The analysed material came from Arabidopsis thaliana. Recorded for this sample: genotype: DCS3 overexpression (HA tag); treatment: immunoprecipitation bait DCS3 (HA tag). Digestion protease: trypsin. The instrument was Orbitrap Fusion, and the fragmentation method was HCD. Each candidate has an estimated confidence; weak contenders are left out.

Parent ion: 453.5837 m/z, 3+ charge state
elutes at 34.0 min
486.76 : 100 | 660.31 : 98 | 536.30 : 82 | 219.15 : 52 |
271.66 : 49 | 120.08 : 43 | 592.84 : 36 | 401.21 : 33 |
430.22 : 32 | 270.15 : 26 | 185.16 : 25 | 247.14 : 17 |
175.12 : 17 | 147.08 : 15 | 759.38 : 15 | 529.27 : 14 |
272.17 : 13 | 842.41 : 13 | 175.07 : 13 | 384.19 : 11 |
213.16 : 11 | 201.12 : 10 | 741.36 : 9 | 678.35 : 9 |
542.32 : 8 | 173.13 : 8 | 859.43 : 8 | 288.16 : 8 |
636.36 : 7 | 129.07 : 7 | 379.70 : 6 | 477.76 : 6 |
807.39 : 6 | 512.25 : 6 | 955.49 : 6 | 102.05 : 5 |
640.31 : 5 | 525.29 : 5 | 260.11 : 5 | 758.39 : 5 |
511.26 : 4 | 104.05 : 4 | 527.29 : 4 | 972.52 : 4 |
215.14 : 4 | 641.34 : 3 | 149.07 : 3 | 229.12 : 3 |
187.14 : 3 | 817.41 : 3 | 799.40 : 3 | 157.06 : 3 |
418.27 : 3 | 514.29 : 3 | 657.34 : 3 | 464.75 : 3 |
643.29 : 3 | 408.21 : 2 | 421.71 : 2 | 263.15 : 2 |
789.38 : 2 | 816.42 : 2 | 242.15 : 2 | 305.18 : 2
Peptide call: SSLVLTTDNRPR
Probability: 0.99
Other candidates: none close
Mods: none | Chemical formula: C56H99N19O20 | Theoretical neutral mass: 1357.7314 Da | Precursor mass error: -1.5 ppm | Matched intensity: 60% | Bond coverage: 10 of 11 | Neutral mass: 1357.729 Da
Annotation:
y1	175.12
y2	272.17
y4	542.32
y4²⁺	271.66
y5	657.34
y6	758.39
y6²⁺	379.70
y7	859.43
y7²⁺	430.22
y8	972.52
y8²⁺	486.76
y9²⁺	536.30
y10²⁺	592.84
y11²⁺	636.36
b2	175.07
b3	288.16
y4-NH3	525.29
y4-NH3²⁺	263.15
y5-NH3	640.31
y6-NH3	741.36
y7-NH3	842.41
y7-NH3²⁺	421.71
y8-NH3	955.49
y8-H2O²⁺	477.76
y9-H2O²⁺	527.29
b2-H2O	157.06
b3-H2O	270.15
a2	147.08
SL-CO internal	173.13
LV-CO internal	185.16
LT-CO internal	187.14
SL internal	201.12
LV internal	213.16
LT internal	215.14